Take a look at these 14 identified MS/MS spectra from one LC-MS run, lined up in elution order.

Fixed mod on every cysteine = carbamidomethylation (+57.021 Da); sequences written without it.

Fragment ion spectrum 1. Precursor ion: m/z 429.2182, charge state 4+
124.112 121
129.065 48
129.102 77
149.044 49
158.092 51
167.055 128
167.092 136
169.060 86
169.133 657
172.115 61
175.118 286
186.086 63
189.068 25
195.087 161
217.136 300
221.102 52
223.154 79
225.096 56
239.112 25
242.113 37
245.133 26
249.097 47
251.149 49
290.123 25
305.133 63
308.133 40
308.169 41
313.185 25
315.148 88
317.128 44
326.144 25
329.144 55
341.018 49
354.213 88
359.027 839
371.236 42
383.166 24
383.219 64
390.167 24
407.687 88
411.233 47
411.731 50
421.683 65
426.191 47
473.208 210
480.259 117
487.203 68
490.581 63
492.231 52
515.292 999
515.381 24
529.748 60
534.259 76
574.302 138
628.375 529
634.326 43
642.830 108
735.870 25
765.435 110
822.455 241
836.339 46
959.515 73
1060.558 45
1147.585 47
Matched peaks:
175.118 → y1 +R
371.236 → y3 +PV
515.292 → y5 +SG
628.375 → y6 +I
765.435 → y7 +H
383.219 → y7²⁺
822.455 → y8 +G
411.731 → y8²⁺
959.515 → y9 +H
480.259 → y9²⁺
1060.558 → y10 +T
1147.585 → y11 +S
574.302 → y11²⁺
642.830 → y12²⁺ +H
490.581 → y14³⁺ +GQ
534.259 → y15³⁺ +M
245.133 → b2 +IM
158.092 → y1-NH3
354.213 → y3-NH3
411.233 → y4-NH3
217.136 → a2
167.092 → int(HG-CO)
186.086 → int(GQ)
189.068 → int(MG)
195.087 → int(HG)
221.102 → int(TH-H2O)
223.154 → int(HI-CO)
225.096 → int(HS)
239.112 → int(TH)
242.113 → int(SGP)
251.149 → int(HI)
308.133 → int(HST-H2O)
308.169 → int(GHI)
317.128 → int(MGQ)
326.144 → int(HST)
383.166 → int(STHG)
Interpretation: IMGQHSTHGHISGPVR (99%)
Elemental formula: C72H116N26O21S
Observed mass: 1712.844 Da

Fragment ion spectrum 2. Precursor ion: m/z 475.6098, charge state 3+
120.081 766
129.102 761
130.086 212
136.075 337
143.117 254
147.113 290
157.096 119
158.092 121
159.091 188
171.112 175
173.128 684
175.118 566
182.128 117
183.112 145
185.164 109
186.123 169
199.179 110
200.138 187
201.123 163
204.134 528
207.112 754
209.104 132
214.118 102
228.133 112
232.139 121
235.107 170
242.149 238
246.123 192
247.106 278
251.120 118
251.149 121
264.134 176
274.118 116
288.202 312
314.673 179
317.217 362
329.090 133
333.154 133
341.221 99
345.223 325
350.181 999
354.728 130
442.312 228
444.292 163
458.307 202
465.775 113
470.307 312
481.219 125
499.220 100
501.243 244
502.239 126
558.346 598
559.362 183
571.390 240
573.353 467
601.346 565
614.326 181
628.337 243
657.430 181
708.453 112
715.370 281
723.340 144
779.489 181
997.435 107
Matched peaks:
175.118 → y1 +R
232.139 → y2 +G
345.223 → y3 +L
444.292 → y4 +V
201.123 → b2 +SL
158.092 → y1-NH3
183.112 → b2-H2O
173.128 → a2
Interpretation: SLAKPSPSVNVLGR (90%)
Elemental formula: C62H109N19O19
Observed mass: 1423.808 Da
Probable second peptide in the scan: AVAHILGIR/2 at m/z 475.30, with b2 171.112, b3 242.149, y2 288.202, y4 458.307, y5 571.390, y6 708.453, y7 779.489

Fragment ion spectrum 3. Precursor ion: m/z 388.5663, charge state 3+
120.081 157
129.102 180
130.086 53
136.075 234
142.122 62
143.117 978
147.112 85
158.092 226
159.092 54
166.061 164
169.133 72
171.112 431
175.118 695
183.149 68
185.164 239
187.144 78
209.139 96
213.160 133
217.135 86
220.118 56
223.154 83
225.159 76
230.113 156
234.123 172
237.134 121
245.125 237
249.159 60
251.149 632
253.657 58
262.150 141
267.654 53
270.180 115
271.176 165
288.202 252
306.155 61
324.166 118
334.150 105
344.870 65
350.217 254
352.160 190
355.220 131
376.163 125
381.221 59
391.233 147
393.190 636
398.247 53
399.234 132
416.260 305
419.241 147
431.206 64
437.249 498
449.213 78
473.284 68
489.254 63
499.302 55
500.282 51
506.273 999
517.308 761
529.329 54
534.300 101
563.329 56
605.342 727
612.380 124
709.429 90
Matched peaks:
175.118 → y1 +R
288.202 → y2 +I
416.260 → y3 +Q
517.308 → y4 +T
251.149 → b2 +LH
350.217 → b3 +V
437.249 → b4 +S
534.300 → b5 +P
267.654 → b5²⁺
158.092 → y1-NH3
271.176 → y2-NH3
398.247 → y3-H2O
399.234 → y3-NH3
499.302 → y4-H2O
500.282 → y4-NH3
612.380 → y5-H2O
709.429 → y6-H2O
355.220 → y6-H2O²⁺
419.241 → b4-H2O
223.154 → a2
306.155 → int(HVS-H2O)
324.166 → int(HVS)
Interpretation: LHVSPLTQIR (99%)
Elemental formula: C52H90N16O14
Observed mass: 1162.677 Da

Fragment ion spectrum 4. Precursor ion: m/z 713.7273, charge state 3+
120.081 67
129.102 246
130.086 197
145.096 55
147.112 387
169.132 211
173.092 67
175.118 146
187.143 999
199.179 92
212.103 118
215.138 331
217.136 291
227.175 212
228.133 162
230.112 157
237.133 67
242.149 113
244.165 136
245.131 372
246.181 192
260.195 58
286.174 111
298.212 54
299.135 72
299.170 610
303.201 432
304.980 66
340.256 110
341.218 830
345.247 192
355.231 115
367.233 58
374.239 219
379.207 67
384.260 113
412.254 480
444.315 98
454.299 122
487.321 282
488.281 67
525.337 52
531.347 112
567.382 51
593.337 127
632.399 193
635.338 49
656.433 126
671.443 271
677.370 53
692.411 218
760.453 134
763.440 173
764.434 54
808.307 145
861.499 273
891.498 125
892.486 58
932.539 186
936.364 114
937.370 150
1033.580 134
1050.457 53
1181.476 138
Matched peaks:
147.112 → y1 +K
246.181 → y2 +V
345.247 → y3 +V
444.315 → y4 +V
531.347 → y5 +S
632.399 → y6 +T
760.453 → y7 +Q
861.499 → y8 +T
932.539 → y9 +A
1033.580 → y10 +T
215.138 → b2 +TL
593.337 → b5 +LQH
692.411 → b6 +V
763.440 → b7 +A
891.498 → b8 +Q
129.102 → y1-H2O
130.086 → y1-NH3
187.143 → a2
286.174 → int(SVV)
298.212 → int(VVV)
299.170 → int(VAQ)
355.231 → int(LLQ)
379.207 → int(LQH)
Interpretation: TLLQHVAQSQTATQTSVVVK (99%)
Elemental formula: C92H159N27O31
Observed mass: 2138.160 Da

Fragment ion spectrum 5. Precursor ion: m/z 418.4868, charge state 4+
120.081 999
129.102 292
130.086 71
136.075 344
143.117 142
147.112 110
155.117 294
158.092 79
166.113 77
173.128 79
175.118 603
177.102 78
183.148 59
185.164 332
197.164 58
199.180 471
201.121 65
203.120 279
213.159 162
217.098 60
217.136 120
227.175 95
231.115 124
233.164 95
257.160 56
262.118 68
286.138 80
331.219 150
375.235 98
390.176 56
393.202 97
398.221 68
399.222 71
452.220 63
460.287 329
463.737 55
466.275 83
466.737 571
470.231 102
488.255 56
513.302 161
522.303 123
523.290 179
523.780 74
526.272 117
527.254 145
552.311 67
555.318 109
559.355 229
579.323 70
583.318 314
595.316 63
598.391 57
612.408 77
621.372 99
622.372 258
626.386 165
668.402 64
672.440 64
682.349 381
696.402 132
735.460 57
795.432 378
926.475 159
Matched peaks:
175.118 → y1 +R
331.219 → y2 +R
166.113 → y2²⁺
393.202 → y6²⁺
466.737 → y7²⁺ +F
513.302 → b5
626.386 → b6 +L
158.092 → y1-NH3
526.272 → y4-NH3
598.391 → a6
286.138 → int(LGD)
390.176 → int(FNQ)
399.222 → int(LGDL)
120.081 → immonium F
Interpretation: KVLGDLIFNQPDRR (90%)
Elemental formula: C74H123N23O21
Observed mass: 1669.918 Da
Probable second peptide in the scan: LIVMLSEYKR/3 at m/z 417.91, with b2 227.175, y3 466.275, y4 595.316, y5 682.349, y6 795.432, y7 926.475

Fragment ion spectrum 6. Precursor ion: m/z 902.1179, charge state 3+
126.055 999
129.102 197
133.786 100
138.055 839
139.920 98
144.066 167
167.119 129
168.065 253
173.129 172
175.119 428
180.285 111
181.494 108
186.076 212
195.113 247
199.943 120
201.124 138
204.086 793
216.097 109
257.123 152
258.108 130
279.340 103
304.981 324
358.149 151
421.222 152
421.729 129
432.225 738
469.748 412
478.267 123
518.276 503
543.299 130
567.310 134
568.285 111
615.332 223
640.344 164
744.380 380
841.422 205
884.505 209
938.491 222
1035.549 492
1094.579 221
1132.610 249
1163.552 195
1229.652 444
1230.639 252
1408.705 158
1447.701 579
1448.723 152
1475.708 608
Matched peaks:
175.119 → y1 +R
744.380 → y6
421.222 → y7²⁺ +P
938.491 → y8 +P
469.748 → y8²⁺
1035.549 → y9 +P
518.276 → y9²⁺
1132.610 → y10 +P
1229.652 → y11 +P
615.332 → y11²⁺
1094.579 → y20²⁺
1163.552 → b10
1475.708 → b13 +PSQ
1447.701 → a13
Interpretation: MEQQPARPPQPSQPPPPPPPMPFR (90%)
Elemental formula: C122H186N34O32S2
Observed mass: 2703.332 Da

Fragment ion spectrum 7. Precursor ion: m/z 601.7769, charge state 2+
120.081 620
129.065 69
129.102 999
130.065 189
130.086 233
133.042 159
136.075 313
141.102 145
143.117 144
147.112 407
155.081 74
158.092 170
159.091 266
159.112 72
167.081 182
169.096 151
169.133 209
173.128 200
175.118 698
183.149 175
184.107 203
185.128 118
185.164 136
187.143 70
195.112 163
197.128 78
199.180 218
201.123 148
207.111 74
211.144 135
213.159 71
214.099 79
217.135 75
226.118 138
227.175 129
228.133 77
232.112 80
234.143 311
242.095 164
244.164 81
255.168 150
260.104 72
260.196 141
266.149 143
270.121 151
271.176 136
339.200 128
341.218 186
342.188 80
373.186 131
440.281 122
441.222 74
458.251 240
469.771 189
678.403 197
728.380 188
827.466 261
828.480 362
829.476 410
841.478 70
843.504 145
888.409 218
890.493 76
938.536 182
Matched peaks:
175.118 → y1 +R
458.251 → y3 +PW
728.380 → y6 +GNV
888.409 → y7 +C
158.092 → y1-NH3
441.222 → y3-NH3
133.042 → immonium C(cam)
159.091 → immonium W
Interpretation: QWCGNVPWR (98%)
Elemental formula: C54H75N17O13S
Observed mass: 1201.539 Da

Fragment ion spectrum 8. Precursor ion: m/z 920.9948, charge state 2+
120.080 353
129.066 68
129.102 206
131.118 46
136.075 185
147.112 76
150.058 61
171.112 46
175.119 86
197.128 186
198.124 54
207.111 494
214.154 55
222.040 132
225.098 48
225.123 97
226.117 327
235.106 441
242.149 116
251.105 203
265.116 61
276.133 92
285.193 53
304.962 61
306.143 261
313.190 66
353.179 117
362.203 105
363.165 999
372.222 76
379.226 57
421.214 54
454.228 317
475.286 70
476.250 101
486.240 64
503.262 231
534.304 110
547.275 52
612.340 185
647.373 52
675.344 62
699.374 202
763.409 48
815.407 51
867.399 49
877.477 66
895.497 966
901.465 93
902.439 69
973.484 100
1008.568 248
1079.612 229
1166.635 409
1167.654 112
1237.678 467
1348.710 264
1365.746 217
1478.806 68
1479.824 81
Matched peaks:
147.112 → y1 +K
362.203 → y3 +SQ
475.286 → y4 +I
612.340 → y5 +H
699.374 → y6 +S
895.497 → y8 +PV
1008.568 → y9 +L
1079.612 → y10 +A
1166.635 → y11 +S
1237.678 → y12 +A
1365.746 → y13 +Q
1478.806 → y14 +I
877.477 → y16²⁺ +FQ
235.106 → b2 +SF
363.165 → b3 +Q
476.250 → b4 +I
675.344 → b6 +QA
129.102 → y1-H2O
815.407 → b8-H2O
1348.710 → b13-H2O
207.111 → a2
197.128 → int(PV)
214.154 → int(QI-CO)
225.098 → int(SH)
242.149 → int(QI)
276.133 → int(FQ)
421.214 → int(PVSH)
534.304 → int(PVSHI)
120.080 → immonium F
Interpretation: SFQIQASALPVSHISQK (99%)
Elemental formula: C82H133N23O25
Observed mass: 1839.975 Da

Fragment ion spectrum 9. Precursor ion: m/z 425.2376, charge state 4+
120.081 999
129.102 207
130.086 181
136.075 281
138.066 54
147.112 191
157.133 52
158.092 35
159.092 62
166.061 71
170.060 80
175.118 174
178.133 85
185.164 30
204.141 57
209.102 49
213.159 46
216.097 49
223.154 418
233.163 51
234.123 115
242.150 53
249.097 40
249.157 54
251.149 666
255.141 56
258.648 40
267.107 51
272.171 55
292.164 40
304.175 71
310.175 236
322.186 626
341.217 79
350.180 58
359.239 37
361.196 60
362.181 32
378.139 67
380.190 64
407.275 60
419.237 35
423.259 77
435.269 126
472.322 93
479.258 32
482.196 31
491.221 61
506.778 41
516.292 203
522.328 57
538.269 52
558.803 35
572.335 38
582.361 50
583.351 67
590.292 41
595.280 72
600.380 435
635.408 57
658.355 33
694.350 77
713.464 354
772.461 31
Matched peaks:
147.112 → y1 +K
310.175 → y2 +Y
423.259 → y3 +I
522.328 → y4 +V
635.408 → y5 +L
772.461 → y6 +H
558.803 → y9²⁺ +SQE
251.149 → b2 +LH
322.186 → b3 +A
435.269 → b4 +L
129.102 → y1-H2O
130.086 → y1-NH3
292.164 → y2-H2O
506.778 → y8-NH3²⁺
304.175 → b3-H2O
223.154 → a2
407.275 → a4
185.164 → int(LV-CO)
209.102 → int(HA)
213.159 → int(LV)
216.097 → int(SQ)
249.097 → int(EH-H2O)
267.107 → int(EH)
362.181 → int(EHL-H2O)
380.190 → int(EHL)
479.258 → int(EHLV)
482.196 → int(SQEH)
120.081 → immonium F
136.075 → immonium Y
Interpretation: LHALFSQEHLVIYK (99%)
Elemental formula: C81H124N20O20
Observed mass: 1696.921 Da

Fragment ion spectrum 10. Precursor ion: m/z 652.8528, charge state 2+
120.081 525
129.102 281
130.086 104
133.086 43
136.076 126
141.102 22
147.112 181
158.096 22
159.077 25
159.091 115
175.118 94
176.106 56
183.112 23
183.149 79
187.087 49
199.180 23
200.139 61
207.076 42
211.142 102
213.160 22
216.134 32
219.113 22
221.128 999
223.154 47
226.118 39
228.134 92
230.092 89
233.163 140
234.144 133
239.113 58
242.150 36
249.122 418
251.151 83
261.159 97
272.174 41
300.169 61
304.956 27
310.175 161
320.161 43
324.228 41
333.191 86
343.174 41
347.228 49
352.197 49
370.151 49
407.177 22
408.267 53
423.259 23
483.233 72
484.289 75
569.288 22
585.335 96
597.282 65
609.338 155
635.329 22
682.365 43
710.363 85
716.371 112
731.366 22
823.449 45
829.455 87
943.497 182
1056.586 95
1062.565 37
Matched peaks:
147.112 → y1 +K
234.144 → y2 +S
347.228 → y3 +I
484.289 → y4 +H
585.335 → y5 +T
716.371 → y6 +M
829.455 → y7 +L
943.497 → y8 +N
1056.586 → y9 +I
249.122 → b2 +TF
129.102 → y1-H2O
130.086 → y1-NH3
216.134 → y2-H2O
221.128 → a2
200.139 → int(IN-CO)
223.154 → int(HI-CO)
228.134 → int(IN)
233.163 → int(FI-CO)
239.113 → int(TH)
251.151 → int(HI)
261.159 → int(FI)
352.197 → int(THI)
370.151 → int(MTH)
120.081 → immonium F
Interpretation: TFINLMTHISK (99%)
Elemental formula: C59H97N15O16S
Observed mass: 1303.691 Da

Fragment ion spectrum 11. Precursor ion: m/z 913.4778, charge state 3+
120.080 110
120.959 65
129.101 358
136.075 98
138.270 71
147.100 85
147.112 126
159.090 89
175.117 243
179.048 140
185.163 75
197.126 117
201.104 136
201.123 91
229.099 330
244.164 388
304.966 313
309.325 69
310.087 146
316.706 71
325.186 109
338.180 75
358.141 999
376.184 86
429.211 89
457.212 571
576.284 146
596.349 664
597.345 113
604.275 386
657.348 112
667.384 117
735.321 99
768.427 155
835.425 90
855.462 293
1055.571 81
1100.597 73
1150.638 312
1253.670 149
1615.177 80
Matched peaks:
175.117 → y1 +R
596.349 → y5
667.384 → y6 +A
768.427 → y7 +T
855.462 → y8 +S
1055.571 → y10 +SL
1253.670 → y12 +PT
201.123 → b2 +LS
338.180 → b3 +H
1100.597 → b10
325.186 → int(PLN)
Interpretation: LSHMPPLPLNPSSNPTSLSTAPPVQR (90%)
Elemental formula: C120H196N34O37S
Observed mass: 2737.412 Da

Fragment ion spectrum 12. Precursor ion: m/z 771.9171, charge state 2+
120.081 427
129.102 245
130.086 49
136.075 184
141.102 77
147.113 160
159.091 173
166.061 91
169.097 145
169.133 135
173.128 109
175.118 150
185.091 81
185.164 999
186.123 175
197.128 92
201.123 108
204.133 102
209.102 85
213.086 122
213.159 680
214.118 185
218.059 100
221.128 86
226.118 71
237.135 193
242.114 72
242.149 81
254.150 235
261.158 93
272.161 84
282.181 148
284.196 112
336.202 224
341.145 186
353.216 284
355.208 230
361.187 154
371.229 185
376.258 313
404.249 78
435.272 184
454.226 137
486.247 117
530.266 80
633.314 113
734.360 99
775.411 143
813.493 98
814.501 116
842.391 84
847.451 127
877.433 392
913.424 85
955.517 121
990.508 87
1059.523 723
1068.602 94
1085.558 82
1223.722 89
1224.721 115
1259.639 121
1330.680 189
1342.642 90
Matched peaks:
147.113 → y1 +K
355.208 → y3 +HA
486.247 → y4 +M
633.314 → y5 +F
734.360 → y6 +T
847.451 → y7 +L
1059.523 → y9 +PD
530.266 → y9²⁺
1259.639 → y11 +SL
1330.680 → y12 +A
213.159 → b2 +VI
284.196 → b3 +A
371.229 → b4 +S
129.102 → y1-H2O
130.086 → y1-NH3
201.123 → y2-NH3
353.216 → b4-H2O
185.164 → a2
185.091 → int(PD-CO)
209.102 → int(HA)
213.086 → int(PD)
254.150 → int(IAS-H2O)
272.161 → int(IAS)
120.081 → immonium F
Interpretation: VIASLPDLTFMHAK (99%)
Elemental formula: C71H115N17O19S
Observed mass: 1541.820 Da

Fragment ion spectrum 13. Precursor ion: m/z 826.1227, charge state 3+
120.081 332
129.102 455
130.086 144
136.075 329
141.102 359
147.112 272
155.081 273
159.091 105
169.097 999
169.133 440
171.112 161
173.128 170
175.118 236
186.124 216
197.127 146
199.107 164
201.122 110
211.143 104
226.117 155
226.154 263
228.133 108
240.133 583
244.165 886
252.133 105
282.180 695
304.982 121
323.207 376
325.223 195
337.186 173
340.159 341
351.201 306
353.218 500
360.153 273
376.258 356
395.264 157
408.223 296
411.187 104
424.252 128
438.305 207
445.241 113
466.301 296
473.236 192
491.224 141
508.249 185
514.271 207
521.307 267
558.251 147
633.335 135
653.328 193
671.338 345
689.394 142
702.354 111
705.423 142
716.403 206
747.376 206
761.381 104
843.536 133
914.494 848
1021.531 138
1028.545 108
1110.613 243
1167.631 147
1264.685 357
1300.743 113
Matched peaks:
147.112 → y1 +K
244.165 → y2 +P
716.403 → y6
914.494 → y8 +PT
1110.613 → y10 +PV
1167.631 → y11 +G
1264.685 → y12 +P
282.180 → b3 +LAP
353.218 → b4 +A
466.301 → b5 +L
705.423 → b8 +PAA
129.102 → y1-H2O
130.086 → y1-NH3
226.154 → y2-H2O
325.223 → a4
438.305 → a5
226.117 → int(PAG)
240.133 → int(APA)
252.133 → int(PGP)
337.186 → int(PAAP)
340.159 → int(PAGN)
351.201 → int(PGPV)
360.153 → int(PDF)
408.223 → int(PAAPA)
411.187 → int(PTPD)
473.236 → int(PDFI)
508.249 → int(PAPAGN)
521.307 → int(PALPAA)
558.251 → int(PTPDF)
671.338 → int(PTPDFI)
120.081 → immonium F
Interpretation: LAPALPAAPAPAGNPGPVPTPDFIPK (90%)
Elemental formula: C117H182N28O31
Observed mass: 2475.346 Da

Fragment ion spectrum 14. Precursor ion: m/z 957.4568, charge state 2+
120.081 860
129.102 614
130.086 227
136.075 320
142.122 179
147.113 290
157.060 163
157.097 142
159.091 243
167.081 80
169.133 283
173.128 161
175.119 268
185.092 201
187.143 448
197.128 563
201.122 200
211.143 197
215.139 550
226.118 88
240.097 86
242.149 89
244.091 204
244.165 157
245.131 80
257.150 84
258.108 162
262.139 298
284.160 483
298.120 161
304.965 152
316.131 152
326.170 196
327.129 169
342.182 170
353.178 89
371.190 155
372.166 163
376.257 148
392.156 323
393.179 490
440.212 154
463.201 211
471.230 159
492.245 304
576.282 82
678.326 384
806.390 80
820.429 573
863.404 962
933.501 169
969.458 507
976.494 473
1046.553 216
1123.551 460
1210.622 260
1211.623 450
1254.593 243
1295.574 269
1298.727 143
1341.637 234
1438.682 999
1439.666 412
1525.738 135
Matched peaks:
147.113 → y1 +K
262.139 → y2 +D
393.179 → y3 +M
492.245 → y4 +V
678.326 → y5 +W
806.390 → y6 +Q
863.404 → y7 +G
976.494 → y8 +I
1123.551 → y9 +F
1254.593 → y10 +M
1341.637 → y11 +S
1438.682 → y12 +P
1525.738 → y13 +S
215.139 → b2 +LT
129.102 → y1-H2O
130.086 → y1-NH3
197.128 → b2-H2O
284.160 → b3-H2O
371.190 → b4-H2O
187.143 → a2
157.097 → int(SP-CO)
167.081 → int(SP-H2O)
185.092 → int(SP)
298.120 → int(PSM-H2O)
316.131 → int(PSM)
372.166 → int(GQW)
463.201 → int(PSMF)
576.282 → int(PSMFI)
120.081 → immonium F
159.091 → immonium W
Interpretation: LTSSSPSMFIGQWVMDK (99%)
Elemental formula: C85H132N20O26S2
Observed mass: 1912.899 Da

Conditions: Taxon: Mus musculus. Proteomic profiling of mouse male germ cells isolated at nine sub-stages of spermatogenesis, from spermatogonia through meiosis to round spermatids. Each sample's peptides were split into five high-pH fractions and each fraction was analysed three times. Proteins were proteolysed with trypsin. Setup: Q Exactive HF, HCD.